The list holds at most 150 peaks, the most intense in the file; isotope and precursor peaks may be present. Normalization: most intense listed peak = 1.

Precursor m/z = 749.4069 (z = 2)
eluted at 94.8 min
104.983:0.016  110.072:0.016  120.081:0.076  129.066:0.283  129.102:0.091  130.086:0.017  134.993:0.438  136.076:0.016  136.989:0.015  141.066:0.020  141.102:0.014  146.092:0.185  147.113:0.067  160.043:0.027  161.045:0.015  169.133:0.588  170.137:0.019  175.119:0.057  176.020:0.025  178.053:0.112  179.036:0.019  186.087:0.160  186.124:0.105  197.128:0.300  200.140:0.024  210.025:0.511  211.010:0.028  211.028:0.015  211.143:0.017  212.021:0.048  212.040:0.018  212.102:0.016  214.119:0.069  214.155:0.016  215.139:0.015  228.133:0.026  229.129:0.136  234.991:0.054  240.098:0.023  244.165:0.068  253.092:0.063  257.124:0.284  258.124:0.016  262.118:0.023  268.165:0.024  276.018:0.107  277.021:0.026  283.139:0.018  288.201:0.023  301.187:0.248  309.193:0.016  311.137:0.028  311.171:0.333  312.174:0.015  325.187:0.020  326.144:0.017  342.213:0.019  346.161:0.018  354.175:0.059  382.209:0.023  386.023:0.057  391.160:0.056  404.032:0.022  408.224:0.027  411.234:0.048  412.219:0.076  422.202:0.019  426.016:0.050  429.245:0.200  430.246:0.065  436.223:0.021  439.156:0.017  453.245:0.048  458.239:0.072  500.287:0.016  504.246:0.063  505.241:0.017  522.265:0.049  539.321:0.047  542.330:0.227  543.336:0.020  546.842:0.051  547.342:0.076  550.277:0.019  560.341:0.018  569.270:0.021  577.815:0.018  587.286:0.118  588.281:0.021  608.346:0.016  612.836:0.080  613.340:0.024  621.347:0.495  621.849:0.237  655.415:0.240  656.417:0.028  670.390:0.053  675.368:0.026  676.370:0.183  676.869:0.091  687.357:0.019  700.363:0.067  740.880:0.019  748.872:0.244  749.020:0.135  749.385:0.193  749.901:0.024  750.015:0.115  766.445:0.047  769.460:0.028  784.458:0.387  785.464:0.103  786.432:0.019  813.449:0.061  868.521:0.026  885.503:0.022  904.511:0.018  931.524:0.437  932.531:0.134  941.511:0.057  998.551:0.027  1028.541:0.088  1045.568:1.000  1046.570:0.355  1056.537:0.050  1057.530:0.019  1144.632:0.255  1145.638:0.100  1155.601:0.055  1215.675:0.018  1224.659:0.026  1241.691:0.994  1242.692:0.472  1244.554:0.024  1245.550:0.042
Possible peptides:
1. AGQPVNFEIIQGPK (prob. 0.99)
Theoretical neutral mass: 1496.7987 Da | Explained intensity: 71% | Bonds covered: 12 of 13 | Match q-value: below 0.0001 | Taxon: Pseudomonas aeruginosa | Precursor neutral mass: 1496.799 Da | Residues the ladder does not order: A1-G2
Ion assignments:
y1 +K 147.113
y2 +P 244.165
y3 +G 301.187
y4 +Q 429.245
y5 +I 542.330
y6 +I 655.415
y7 +E 784.458
y8 +F 931.524
y9 +N 1045.568
y10 +V 1144.632
y11 +P 1241.691
y11 2+ 621.347
b2 +AG 129.066
b3 +Q 257.124
b4 +P 354.175
b5 +V 453.245
y1-H2O 129.102
y1-NH3 130.086
y4-H2O 411.234
y4-NH3 412.219
y7-H2O 766.445
y9-NH3 1028.541
y11-NH3 1224.659
y11-NH3 2+ 612.836
y12-H2O 2+ 676.370
b3-NH3 240.098
b5-NH3 436.223
a3 229.129
internal PV-CO 169.133
internal GQ 186.087
internal VN-CO 186.124
internal PV 197.128
internal VN 214.119
internal NF 262.118
internal GQP 283.139
internal PVN 311.171
internal QPV 325.187
internal GQPV 382.209
internal NFE 391.160
internal PVNF 458.239
internal NFEI 504.246
internal PVNFE 587.286
internal PVNFEI 700.363
Imm-F 120.081
internal PV-CO iso1 170.137
internal PVN iso1 312.174
y4 iso1 430.246
y5 iso1 543.336
y11-NH3 2+ iso1 613.340
y11 2+ iso1 621.849
y6 iso1 656.417
y12-H2O 2+ iso1 676.869
y7 iso1 785.464
y8 iso1 932.531
y9 iso1 1046.570
y10 iso1 1145.638
y11 iso1 1242.692

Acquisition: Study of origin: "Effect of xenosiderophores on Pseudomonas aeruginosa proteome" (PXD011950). Species of origin: Pseudomonas aeruginosa PAO1. Recorded for this sample: strain: PAO1; material: cell lysate; medium: iron-starvation medium. Proteolysis was carried out with trypsin. Analysis was carried out on Q Exactive.